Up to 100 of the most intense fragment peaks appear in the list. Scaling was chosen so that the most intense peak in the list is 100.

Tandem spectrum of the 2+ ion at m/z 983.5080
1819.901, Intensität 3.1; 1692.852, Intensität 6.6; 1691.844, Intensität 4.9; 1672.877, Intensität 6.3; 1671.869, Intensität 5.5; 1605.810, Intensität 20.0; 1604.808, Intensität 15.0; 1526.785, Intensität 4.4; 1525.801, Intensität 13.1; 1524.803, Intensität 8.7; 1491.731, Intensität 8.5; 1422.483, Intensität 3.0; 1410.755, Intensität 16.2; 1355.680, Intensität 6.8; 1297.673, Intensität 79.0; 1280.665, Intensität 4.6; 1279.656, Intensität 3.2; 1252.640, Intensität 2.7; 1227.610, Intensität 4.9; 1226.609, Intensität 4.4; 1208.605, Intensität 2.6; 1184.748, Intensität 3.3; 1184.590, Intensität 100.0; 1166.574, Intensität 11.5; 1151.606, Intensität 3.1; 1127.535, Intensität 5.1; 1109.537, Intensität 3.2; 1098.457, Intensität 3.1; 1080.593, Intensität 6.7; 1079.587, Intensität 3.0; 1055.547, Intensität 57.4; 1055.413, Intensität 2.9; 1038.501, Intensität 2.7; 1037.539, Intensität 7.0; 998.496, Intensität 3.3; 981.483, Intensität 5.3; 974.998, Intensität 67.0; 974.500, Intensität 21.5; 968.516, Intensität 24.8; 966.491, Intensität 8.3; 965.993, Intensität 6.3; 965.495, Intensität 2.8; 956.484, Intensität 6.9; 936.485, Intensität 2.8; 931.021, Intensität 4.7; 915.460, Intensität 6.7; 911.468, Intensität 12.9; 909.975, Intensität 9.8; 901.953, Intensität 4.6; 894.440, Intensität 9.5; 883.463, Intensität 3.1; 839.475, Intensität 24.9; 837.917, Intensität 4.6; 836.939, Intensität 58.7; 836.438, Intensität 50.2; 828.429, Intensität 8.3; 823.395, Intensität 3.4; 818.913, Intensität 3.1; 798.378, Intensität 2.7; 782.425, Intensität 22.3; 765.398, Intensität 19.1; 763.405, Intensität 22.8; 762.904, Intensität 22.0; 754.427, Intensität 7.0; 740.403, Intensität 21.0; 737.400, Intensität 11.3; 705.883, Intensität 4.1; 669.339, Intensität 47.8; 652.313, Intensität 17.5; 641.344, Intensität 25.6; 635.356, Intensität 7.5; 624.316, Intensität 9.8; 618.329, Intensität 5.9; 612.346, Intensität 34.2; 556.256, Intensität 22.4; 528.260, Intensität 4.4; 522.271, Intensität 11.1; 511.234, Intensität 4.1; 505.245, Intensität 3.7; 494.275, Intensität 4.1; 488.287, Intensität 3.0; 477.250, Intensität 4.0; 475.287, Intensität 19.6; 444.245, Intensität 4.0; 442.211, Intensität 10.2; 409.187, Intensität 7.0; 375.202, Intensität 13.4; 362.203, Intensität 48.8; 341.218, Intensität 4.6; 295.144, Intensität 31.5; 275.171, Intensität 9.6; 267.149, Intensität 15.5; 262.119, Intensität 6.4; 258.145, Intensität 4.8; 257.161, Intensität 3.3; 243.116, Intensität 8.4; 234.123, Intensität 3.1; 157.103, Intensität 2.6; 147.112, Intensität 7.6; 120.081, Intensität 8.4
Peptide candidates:
- FFFNLIESEVQHLSQK (confident)
Elemental formula: C92H136N22O26
Calculated mass: 1964.9996 Da
Explained intensity: 87%
Bonds covered: 15 of 15
Precursor neutral mass: 1965.001 Da
Order taken from the database: none
Annotation: immonium F (120.081), y1 (147.112), internal-FN-CO (234.123), y2-H2O (257.161), y2-NH3 (258.145), internal-FN (262.119), a2 (267.149), y2 (275.171), b2 (295.144), internal-NLI (341.218), y3 (362.203), internal-FNL (375.202), internal-FFN (409.187), b3 (442.211), y4 (475.287), internal-FNLI (488.287), internal-FFNL (522.271), a4 (528.260), b4 (556.256), y5 (612.346), a5 (641.344), b5-NH3 (652.313), b5 (669.339), y12++ (705.883), y6 (740.403), a6 (754.427), y13++ (762.904), y13++ isotope (763.405), b6-NH3 (765.398), b6 (782.425), y14++ (836.438), y14++ isotope (836.939), b14-NH3++ (837.917), y7 (839.475), b7-NH3 (894.440), y15++ (909.975), b7 (911.468), y8 (968.516), prec-H2O++ (974.500), prec-NH3++ (974.998), b8 (998.496), y9-H2O (1037.539), y9 (1055.547), b9-H2O (1109.537), b9 (1127.535), y10-H2O (1166.574), y10 (1184.590), b10-H2O (1208.605), b10 (1226.609), b10 isotope (1227.610), y11-H2O (1279.656), y11-H2O isotope (1280.665), y11 (1297.673), y12 (1410.755), b12 (1491.731), y13 (1524.803), y13 isotope (1525.801), b13 (1604.808), b13 isotope (1605.810), y14 (1671.869), y14 isotope (1672.877), b14 (1691.844), b14 isotope (1692.852), b15 (1819.901)

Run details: Conditions of this sample: run type: standard. Fragmentation by HCD. The peptides are synthetic standards.